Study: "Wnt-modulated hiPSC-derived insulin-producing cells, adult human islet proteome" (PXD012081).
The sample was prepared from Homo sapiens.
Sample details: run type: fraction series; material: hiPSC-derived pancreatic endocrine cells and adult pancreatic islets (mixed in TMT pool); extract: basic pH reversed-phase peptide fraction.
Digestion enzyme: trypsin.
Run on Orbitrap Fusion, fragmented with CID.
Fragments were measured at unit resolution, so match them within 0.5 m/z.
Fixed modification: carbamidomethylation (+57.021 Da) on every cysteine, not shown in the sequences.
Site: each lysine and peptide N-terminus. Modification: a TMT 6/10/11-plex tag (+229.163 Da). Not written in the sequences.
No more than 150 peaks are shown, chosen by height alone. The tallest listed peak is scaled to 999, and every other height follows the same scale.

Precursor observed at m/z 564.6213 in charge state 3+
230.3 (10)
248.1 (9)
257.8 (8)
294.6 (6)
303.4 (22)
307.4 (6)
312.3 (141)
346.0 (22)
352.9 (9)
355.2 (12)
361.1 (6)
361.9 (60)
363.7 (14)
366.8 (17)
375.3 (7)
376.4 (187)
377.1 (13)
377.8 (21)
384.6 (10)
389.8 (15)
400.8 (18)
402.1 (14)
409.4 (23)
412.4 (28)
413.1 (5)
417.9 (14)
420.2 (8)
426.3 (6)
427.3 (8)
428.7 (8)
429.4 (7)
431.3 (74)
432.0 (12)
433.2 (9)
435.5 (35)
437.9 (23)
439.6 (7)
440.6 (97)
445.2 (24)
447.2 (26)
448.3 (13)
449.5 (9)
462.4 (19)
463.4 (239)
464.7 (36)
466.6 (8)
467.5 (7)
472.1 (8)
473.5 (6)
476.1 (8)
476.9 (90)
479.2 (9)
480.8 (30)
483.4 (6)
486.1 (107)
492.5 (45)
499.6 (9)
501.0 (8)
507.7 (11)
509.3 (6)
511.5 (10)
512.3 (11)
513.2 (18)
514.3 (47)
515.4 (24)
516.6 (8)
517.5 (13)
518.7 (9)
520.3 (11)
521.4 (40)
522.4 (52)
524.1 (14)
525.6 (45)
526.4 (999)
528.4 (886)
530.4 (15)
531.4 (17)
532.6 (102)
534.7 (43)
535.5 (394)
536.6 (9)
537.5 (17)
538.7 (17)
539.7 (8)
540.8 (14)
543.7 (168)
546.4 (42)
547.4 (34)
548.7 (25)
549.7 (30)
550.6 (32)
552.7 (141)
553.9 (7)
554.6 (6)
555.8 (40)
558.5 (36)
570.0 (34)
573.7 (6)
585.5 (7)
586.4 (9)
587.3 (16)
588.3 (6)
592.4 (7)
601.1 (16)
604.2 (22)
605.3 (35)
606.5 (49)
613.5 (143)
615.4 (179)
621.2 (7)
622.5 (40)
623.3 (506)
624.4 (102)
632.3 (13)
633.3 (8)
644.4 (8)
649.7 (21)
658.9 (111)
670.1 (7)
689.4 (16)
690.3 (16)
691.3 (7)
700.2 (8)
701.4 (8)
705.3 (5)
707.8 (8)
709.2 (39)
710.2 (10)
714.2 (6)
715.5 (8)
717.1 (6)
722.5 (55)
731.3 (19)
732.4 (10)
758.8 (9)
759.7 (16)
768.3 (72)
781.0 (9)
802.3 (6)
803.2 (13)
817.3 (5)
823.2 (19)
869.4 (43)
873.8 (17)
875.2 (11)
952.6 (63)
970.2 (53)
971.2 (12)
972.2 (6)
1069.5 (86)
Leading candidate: GSATYCTVCSK
Assignment confidence: 0.99
Could also be: -
Theoretical neutral mass: 1690.8424 Da | Mass error: -0.2 ppm | Share of listed intensity explained: 59% | Cleavages seen: 7 of 10 | Protein: Cytoplasmic 60S subunit biogenesis factor ZNF622 (ZNF622, Q969S3) | Organism: Homo sapiens | Neutral mass: 1690.842 Da | Stretches of unproven order: G1-T4
Ion assignments: y3++ at 312.3, y1+ at 376.4, y5++ at 412.4, b6++ at 435.5, y2+ at 463.4, b7-H2O++ at 476.9, b7++ at 486.1, y6++ at 492.5, b8-H2O++ at 526.4, b4-H2O+ at 528.4, b8++ at 535.5, b4+ at 546.4, y3-H2O+ at 605.3, b9++ or y8-H2O++ at 615.4, y3+ at 623.3, b10++ at 658.9, y4+ at 722.5, b6+ at 869.4, b8+ at 1069.5